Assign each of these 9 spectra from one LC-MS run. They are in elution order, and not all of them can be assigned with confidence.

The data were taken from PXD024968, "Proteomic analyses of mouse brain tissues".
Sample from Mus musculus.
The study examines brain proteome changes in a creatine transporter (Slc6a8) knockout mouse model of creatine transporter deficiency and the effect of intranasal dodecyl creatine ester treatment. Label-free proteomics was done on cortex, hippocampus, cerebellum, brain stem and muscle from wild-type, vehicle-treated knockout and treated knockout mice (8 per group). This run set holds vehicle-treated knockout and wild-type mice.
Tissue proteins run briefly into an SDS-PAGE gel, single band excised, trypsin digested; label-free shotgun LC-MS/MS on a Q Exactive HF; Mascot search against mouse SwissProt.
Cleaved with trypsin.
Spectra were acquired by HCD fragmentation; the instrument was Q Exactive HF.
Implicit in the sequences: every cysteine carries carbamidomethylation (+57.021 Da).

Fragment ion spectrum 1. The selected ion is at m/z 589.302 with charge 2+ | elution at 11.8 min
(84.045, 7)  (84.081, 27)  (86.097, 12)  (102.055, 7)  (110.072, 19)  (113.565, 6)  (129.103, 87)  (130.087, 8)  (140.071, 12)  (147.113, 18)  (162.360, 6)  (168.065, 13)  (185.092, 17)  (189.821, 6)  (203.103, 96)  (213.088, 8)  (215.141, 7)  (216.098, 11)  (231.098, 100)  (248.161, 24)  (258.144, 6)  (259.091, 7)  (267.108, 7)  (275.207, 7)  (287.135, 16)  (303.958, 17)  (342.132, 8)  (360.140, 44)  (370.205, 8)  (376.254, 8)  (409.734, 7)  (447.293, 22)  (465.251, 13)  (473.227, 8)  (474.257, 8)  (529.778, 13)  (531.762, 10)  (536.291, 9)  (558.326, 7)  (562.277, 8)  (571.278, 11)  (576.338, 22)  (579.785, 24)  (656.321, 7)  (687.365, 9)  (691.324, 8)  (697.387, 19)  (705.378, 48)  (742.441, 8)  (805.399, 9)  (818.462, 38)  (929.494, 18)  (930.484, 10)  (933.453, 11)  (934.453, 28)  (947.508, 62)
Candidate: TEELEEATKK
Probability correct: 0.75
Labelled peaks:
231.098 b2+
203.103 a2+
129.103 y1-H2O+
947.508 y8+
705.378 y6+
360.140 b3+
818.462 y7+
84.081 imm(K-NH3)
576.338 y5+
447.293 y4+
929.494 y8-H2O+
147.113 y1+
529.778 y9-H2O++
465.251 y8-H2O++
86.097 imm(L/I)
930.484 y8-NH3+
687.365 y6-H2O+
130.087 y1-NH3+
213.088 b2-H2O+
376.254 y3+
342.132 b3-H2O+
474.257 y8++
473.227 b4+
259.091 internal EE
102.055 imm(E)
558.326 y5-H2O+
409.734 y7++
275.207 y2+
84.045 imm(E-H2O)

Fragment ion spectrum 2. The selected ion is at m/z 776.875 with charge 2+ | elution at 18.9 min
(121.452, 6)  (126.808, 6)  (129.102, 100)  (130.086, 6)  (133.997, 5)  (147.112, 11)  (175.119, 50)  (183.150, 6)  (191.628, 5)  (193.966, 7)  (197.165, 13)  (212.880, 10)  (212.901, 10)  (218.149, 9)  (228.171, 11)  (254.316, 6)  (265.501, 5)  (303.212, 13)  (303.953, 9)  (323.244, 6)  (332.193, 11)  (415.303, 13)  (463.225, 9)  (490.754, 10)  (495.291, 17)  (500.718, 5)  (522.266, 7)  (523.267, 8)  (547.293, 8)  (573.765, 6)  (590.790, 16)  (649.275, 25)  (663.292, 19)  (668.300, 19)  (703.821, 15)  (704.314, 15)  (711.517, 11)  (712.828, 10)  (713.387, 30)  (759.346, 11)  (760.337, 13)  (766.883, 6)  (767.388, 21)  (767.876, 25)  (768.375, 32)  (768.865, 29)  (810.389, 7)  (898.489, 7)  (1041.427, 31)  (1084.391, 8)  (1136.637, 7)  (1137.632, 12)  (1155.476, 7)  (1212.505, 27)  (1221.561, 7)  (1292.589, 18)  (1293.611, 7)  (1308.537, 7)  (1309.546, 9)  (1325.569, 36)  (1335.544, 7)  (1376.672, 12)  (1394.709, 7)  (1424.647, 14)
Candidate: KVLGNPSNEEMNAK and a sodium ion in place of a proton (+21.982 Da), position not fixed by the fragments
Probability correct: 0.90
Protein match: Myosin light chain 1/3, skeletal muscle isoform (Myl1, P05977); Location: 87-100
Labelled peaks:
129.102 y1-H2O+
1325.569 y12+
768.375 p-H2O++ iso1
1041.427 y9+
1212.505 y11+
767.876 p-H2O++
663.292 y12++
668.300 b12++
495.291 b5-NH3+
704.314 y13-NH3++
703.821 b13++
1424.647 y13+
147.112 y1+
228.171 b2+
332.193 y3+
712.828 y13++
218.149 y2+
1309.546 y12-NH3+ iso1
463.225 y4+
1221.561 b11+
1308.537 y12-NH3+
1155.476 y10+
130.086 y1-NH3+
323.244 b3-H2O+

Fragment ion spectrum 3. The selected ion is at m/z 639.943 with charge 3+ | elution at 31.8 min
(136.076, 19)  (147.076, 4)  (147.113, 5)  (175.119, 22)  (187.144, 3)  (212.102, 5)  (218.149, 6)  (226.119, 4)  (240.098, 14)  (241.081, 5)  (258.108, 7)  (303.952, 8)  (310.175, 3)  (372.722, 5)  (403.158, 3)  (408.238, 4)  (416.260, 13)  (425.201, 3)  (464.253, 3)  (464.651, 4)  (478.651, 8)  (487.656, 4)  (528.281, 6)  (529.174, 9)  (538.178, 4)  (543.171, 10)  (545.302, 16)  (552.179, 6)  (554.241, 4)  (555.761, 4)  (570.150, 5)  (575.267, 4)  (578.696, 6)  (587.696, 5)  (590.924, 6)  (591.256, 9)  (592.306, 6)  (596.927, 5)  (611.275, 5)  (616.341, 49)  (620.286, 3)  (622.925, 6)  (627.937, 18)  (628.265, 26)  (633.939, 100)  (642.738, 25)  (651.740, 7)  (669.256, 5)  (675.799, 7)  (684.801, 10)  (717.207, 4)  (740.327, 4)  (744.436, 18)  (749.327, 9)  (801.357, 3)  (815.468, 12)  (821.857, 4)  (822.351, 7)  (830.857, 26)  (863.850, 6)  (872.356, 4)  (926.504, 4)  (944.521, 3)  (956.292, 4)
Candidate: EQYEEEQEAKAELQR + a calcium ion in place of two protons (+37.947 Da) (site open)
Probability correct: 0.90
Labelled peaks:
633.939 p-H2O+++
616.341 y5+
830.857 y13++
642.738 b10-H2O++
175.119 y1+
136.076 imm(Y)
744.436 y6+
545.302 y4+
240.098 b2-H2O+
416.260 y3+
815.468 y7+
684.801 y11++
749.327 y12++
675.799 y11-H2O++
651.740 b10++
822.351 y13-NH3++
258.108 b2+
528.281 y4-NH3+
863.850 b14-NH3++
241.081 b2-NH3+
596.927 y14+++
372.722 y6++
611.275 y10-H2O++
740.327 y12-H2O++
956.292 b7-H2O+
926.504 y8-H2O+
408.238 y7++
554.241 y13+++
872.356 b14++
821.857 y13-H2O++
620.286 y10++
464.253 y8-NH3++
944.521 y8+
403.158 b3-H2O+

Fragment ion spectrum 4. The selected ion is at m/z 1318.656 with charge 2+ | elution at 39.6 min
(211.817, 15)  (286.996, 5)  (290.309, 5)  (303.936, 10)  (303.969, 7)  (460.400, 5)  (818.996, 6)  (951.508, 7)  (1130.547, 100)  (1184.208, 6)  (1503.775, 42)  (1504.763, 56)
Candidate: not identified

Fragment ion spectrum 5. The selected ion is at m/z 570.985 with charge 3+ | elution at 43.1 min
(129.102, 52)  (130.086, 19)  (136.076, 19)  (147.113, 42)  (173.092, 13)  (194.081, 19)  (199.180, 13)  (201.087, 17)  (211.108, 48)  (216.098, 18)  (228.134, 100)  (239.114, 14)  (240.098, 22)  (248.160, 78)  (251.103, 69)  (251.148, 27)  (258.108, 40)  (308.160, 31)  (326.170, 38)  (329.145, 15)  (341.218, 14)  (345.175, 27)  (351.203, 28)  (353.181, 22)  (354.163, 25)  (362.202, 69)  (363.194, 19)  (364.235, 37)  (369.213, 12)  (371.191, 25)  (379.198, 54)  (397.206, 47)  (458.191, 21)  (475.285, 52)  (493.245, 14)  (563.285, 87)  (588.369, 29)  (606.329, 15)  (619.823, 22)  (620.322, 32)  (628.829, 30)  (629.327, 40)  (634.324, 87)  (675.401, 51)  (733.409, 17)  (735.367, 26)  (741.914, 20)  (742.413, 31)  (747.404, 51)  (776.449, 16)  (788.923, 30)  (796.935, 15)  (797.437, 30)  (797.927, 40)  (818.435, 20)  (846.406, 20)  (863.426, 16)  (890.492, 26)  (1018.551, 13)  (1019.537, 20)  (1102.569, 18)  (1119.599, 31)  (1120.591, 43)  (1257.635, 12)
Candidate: VQLLHTQ(+0.98)NTSLINTK
Probability correct: 0.70
Other possibilities: VQLLHTQNTSLINTK via the M+1 peak (0.20)
Labelled peaks for the leading candidate:
228.134 b2+
248.160 y2+
362.202 y3+
475.285 y4+
129.102 y1-H2O+
675.401 y6+
211.108 b2-NH3+
1120.591 y10+
147.113 y1+
629.327 y11++
797.927 y14-NH3++
364.235 internal LLH
620.322 y11-H2O++
742.413 y13++
797.437 y14-H2O++
588.369 y5+
251.148 internal LH
345.175 y3-NH3+
890.492 y8+
1019.537 y9+
130.086 y1-NH3+
1102.569 y10-H2O+
216.098 internal NT
733.409 y13-H2O++
776.449 y7+
239.114 internal HT
341.218 b3+
173.092 y3-NH3++
1257.635 y11+

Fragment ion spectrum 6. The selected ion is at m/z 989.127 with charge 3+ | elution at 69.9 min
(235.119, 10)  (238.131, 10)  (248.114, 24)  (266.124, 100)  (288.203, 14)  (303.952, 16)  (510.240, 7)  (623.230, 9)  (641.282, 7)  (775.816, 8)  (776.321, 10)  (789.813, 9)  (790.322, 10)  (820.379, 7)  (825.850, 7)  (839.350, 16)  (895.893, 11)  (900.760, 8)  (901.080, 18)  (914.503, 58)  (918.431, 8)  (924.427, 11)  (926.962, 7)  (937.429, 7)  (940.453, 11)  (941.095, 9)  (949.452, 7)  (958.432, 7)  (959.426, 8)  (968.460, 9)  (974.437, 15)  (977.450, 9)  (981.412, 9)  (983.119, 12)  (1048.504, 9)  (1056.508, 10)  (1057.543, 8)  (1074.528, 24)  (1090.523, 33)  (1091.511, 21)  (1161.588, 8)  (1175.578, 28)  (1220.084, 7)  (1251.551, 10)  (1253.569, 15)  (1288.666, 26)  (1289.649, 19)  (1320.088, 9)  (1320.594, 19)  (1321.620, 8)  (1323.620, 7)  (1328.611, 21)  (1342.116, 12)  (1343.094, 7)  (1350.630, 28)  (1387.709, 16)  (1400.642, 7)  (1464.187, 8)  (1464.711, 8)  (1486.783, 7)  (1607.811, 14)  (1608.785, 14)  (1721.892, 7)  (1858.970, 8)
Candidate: AGHPFMWNEHLGYVLTCPSNLGTGLR, carrying a potassium ion in place of a proton (+37.956 Da) at an undetermined site
Probability correct: 0.40
Labelled peaks:
266.124 b3+
914.503 y9+
1350.630 y23++
1175.578 y11+
1288.666 y12+
1074.528 y10+
248.114 b3-H2O+
839.350 b14++
1387.709 y13+
1607.811 y15+
288.203 y2+
983.119 p-H2O+++
1342.116 y23-NH3++
895.893 b15++
1251.551 b22-H2O++
238.131 a3+
235.119 internal HP
1056.508 y10-H2O+
789.813 b13++
623.230 b10++
510.240 b5+
641.282 b6+

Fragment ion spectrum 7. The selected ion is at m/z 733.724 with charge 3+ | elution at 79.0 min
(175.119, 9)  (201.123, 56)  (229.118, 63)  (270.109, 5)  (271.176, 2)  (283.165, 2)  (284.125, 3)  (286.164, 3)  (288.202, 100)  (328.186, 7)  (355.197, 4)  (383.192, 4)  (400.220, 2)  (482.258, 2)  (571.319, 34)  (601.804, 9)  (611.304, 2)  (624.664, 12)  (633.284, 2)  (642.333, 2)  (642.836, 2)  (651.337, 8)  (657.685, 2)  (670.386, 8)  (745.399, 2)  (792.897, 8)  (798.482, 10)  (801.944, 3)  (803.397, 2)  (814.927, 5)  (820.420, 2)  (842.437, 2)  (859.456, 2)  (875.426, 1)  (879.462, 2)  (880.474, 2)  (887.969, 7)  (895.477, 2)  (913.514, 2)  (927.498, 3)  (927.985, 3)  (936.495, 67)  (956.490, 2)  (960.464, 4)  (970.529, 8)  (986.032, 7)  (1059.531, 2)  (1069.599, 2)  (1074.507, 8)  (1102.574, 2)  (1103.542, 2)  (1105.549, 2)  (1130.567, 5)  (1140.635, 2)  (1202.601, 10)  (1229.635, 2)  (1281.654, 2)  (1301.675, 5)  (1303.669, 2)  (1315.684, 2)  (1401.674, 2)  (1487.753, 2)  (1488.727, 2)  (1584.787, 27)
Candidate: DIVPGDIVEVAVGDKVPADIR with a sodium ion in place of a proton (+21.982 Da); the site is not settled
Probability correct: 0.70
Other possibilities: DIVPGDIVEVAVGDKVPADLR with a sodium ion in place of a proton (+21.982 Da); the site is not settled (0.20)
Labelled peaks for the leading candidate:
288.202 y2+
936.495 y18++
229.118 b2+
201.123 a2+
571.319 y5+
624.664 y18+++
798.482 y7+
175.119 y1+
970.529 y9+
670.386 y6+
328.186 b3+
887.969 y17++
986.032 y19++
1130.567 b11+
814.927 b16++
270.109 internal PGD
960.464 b9+
383.192 internal PGDI
927.985 y18-NH3++
801.944 y15++
284.125 internal PAD
286.164 y5++
913.514 y8+
657.685 y19+++
956.490 b19++
745.399 y14++
1401.674 b14+
1059.531 b10+
1140.635 y11+
271.176 y2-NH3+
400.220 internal VGDK
859.456 y16++
1102.574 a11+
1069.599 y10+
633.284 internal PGDIVE(+21.98)
1229.635 b12+
879.462 y17-NH3++
482.258 b5+

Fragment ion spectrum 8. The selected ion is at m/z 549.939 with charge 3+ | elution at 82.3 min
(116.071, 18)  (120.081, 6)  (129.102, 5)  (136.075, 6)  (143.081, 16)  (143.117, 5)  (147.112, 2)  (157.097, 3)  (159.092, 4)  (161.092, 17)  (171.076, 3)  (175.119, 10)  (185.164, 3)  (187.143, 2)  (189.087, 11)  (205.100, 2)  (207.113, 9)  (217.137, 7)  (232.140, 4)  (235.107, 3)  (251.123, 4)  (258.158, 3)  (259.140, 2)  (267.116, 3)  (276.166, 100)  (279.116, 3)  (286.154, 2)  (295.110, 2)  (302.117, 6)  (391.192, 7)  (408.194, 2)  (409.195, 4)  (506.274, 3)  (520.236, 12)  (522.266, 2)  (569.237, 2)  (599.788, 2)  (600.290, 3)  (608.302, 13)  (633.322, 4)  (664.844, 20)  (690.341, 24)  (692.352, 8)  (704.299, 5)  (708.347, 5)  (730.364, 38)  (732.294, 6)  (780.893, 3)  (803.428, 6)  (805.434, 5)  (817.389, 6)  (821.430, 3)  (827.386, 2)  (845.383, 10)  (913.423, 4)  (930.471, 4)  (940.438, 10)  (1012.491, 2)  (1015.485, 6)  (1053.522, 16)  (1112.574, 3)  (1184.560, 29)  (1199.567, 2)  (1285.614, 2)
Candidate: no reliable match

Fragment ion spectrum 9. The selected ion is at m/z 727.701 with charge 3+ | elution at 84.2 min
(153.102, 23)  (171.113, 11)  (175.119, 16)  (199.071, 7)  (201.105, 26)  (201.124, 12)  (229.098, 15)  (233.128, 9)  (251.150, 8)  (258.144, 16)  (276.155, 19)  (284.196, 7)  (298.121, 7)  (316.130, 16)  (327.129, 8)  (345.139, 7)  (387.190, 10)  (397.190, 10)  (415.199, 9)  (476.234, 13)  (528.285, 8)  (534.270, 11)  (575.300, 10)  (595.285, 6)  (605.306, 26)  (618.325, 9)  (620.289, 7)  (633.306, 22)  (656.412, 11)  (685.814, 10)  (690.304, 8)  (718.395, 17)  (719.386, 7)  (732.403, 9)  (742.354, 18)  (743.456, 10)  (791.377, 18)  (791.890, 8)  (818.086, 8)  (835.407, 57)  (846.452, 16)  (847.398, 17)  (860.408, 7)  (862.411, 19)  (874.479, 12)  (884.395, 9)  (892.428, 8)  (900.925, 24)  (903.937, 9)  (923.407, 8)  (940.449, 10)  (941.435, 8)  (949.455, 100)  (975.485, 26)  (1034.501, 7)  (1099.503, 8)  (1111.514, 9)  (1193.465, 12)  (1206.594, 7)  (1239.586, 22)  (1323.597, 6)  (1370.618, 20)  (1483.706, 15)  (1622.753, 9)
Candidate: no confident match